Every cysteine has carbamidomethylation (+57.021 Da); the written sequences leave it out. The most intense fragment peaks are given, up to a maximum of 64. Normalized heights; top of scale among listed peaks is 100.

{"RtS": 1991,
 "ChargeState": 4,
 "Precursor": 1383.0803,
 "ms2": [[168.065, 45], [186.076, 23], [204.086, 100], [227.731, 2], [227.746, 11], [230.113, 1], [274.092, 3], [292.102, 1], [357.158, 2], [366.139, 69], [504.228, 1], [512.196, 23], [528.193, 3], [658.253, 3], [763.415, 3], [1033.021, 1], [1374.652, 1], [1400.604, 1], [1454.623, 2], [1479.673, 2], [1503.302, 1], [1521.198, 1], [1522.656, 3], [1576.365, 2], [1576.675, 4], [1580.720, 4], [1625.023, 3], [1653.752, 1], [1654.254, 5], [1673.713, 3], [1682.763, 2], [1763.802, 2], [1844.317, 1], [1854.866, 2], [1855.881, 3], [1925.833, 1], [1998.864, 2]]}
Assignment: none found
Observed mass: 5528.292 Da

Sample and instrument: Cleaved with trypsin. These are HCD spectra.